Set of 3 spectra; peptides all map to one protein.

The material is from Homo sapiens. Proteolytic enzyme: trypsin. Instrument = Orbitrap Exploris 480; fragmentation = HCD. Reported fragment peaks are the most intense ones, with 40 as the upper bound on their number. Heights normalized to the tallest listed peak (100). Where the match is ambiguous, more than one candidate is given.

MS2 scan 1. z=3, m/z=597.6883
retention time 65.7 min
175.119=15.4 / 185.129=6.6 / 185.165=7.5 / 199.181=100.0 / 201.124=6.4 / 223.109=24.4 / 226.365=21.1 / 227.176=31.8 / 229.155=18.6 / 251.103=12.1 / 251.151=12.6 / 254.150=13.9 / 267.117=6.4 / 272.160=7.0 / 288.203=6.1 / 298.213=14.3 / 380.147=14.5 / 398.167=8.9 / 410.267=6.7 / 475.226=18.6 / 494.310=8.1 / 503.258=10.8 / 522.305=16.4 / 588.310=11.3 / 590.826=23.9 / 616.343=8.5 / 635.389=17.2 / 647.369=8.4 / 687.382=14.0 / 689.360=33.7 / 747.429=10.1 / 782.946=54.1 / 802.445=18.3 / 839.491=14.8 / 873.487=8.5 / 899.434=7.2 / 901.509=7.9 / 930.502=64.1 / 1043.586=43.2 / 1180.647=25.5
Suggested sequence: IIASILHLGSVAIQAER, confident
Fragment ions: 175.119 y1 | 185.129 IA internal | 199.181 a2 | 201.124 SI internal | 227.176 b2 | 251.151 LH internal | 254.150 IAS-H2O internal | 272.160 IAS internal | 298.213 b3 | 503.258 y4 | 590.826 y11++ | 616.343 y5 | 647.369 y12++ | 687.382 y6 | 747.429 y14++ | 782.946 y15++ | 839.491 y16++ | 873.487 y8 | 930.502 y9 | 1043.586 y10 | 1180.647 y11

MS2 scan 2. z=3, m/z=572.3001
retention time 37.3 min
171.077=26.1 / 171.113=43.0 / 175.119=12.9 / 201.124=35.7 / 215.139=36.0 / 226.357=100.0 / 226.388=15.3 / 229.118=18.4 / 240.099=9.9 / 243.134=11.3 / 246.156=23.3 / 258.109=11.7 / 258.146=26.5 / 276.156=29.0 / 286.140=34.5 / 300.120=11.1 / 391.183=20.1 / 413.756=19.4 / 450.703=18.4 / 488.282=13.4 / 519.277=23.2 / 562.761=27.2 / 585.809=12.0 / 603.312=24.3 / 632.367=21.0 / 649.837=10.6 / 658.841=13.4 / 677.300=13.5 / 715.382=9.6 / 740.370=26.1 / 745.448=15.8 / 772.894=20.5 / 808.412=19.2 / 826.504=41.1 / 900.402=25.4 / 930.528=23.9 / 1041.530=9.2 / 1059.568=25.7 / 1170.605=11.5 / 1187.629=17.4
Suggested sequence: VADLEQENALLKDEK, confident
Fragment ions: 171.113 b2 | 201.124 DL-CO internal | 215.139 LE-CO internal | 229.118 DL internal | 240.099 EQ-H2O internal | 243.134 LE internal | 258.109 EQ internal | 258.146 a3 | 276.156 y2 | 286.140 b3 | 391.183 y3 | 519.277 y4 | 585.809 y10-NH3++ | 632.367 y5 | 649.837 y11-H2O++ | 658.841 y11++ | 715.382 y12++ | 745.448 y6 | 772.894 y13++ | 808.412 y14++ | 930.528 y8 | 1059.568 y9 | 1170.605 y10-NH3 | 1187.629 y10

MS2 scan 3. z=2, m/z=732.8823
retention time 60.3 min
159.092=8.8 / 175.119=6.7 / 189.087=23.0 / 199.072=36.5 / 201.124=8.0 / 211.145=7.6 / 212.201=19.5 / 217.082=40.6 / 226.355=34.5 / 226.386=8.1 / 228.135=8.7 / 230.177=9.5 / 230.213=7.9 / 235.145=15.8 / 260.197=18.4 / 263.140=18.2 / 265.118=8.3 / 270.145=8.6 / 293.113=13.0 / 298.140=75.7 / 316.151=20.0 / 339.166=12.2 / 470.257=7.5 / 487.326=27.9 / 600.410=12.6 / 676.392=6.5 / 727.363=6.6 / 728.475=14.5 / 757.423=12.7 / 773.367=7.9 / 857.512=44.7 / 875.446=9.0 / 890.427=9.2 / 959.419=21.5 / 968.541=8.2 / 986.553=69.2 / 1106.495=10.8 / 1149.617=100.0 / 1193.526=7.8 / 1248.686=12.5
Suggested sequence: DTVYEEQINILK, confident
Fragment ions: 189.087 a2 | 199.072 b2-H2O | 201.124 TV internal | 217.082 b2 | 228.135 IN internal | 235.145 VY-CO internal | 260.197 y2 | 263.140 VY internal | 265.118 YE-CO internal | 293.113 YE internal | 298.140 b3-H2O | 316.151 b3 | 487.326 y4 | 600.410 y5 | 728.475 y6 | 857.512 y7 | 968.541 y8-H2O | 986.553 y8 | 1149.617 y9 | 1248.686 y10

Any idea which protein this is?
Unconventional myosin-Vb (MYO5B, Q9ULV0).